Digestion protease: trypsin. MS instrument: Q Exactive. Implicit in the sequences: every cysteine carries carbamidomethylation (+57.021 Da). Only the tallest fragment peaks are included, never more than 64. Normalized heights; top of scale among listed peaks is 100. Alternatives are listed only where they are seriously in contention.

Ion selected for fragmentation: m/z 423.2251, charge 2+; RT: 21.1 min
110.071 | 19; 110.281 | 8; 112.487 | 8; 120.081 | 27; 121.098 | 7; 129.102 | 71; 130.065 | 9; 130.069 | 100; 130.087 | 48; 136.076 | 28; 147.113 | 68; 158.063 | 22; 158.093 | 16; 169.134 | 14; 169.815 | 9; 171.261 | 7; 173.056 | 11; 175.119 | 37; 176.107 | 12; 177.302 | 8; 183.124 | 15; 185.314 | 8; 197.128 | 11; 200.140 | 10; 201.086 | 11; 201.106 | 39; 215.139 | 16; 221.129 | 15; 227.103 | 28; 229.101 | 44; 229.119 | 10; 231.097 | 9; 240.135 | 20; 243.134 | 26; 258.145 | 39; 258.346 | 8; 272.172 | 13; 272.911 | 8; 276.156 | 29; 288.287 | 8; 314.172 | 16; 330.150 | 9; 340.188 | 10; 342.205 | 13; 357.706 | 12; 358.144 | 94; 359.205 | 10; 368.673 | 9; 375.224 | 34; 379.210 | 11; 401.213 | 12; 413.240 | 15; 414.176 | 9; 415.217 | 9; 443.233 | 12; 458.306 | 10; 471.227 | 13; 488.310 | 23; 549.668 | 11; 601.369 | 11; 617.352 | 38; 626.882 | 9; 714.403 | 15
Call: [+26.0157]-MAEIVEK (80%); alternatively something else (20%)
Observed mass: 844.436 Da
Fragment assignments:
129.102 y1-18
130.069 a1
130.087 y1-17
147.113 y1
158.063 b1
201.086 AE internal
201.106 a2
215.139 EI-28 internal
229.101 b2
229.119 VE internal
243.134 EI internal
258.145 y2-18
276.156 y2
314.172 AEI internal
330.150 a3
342.205 EIV internal
358.144 b3
375.224 y3
413.240 AEIV internal
443.233 a4
471.227 b4
488.310 y4
617.352 y5